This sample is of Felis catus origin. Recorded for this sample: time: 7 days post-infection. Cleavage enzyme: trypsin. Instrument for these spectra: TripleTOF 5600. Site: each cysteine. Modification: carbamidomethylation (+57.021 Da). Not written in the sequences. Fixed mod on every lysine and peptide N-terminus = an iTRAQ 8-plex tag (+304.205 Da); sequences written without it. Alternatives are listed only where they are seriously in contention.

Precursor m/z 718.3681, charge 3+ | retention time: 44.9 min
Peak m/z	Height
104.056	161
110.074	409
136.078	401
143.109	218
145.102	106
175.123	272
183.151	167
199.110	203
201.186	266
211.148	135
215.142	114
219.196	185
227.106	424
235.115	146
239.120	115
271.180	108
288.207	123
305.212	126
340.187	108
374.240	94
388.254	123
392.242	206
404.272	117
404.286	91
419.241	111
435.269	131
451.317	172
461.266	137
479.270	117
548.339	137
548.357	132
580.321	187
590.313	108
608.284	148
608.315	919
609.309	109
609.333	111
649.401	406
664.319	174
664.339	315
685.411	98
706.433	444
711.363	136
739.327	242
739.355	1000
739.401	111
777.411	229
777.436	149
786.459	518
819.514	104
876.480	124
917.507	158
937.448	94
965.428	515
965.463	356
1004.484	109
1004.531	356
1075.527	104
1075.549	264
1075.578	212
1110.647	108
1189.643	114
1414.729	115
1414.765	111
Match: SSEMPELASMHTLFLR [confident]
Formula: C87[13C]7H153N24[15N]O28S2 | Monoisotopic mass: 2152.0964 Da | Error: -6.4 ppm | Order taken from the database: P5-E6, L15-R16
Ions assigned:
- y(2), 288.207
- y(3), 435.269
- y(4), 548.357
- y(5), 649.401
- y(6), 786.459
- y(7), 917.507
- y(8), 1004.531
- y(9), 1075.578
- y(12), 1414.765
- b(1), 392.242
- b(2), 479.270
- b(3), 608.315
- b(4), 739.355
- b(6), 965.463
- y(2)-NH3, 271.180
- b(2)-H2O, 461.266
- b(3)-H2O, 590.313
- a(3), 580.321
- a(4), 711.363
- int. PEL, 340.187
- int. LFL, 374.240
- H immonium, 110.074
- intact tag, 305.212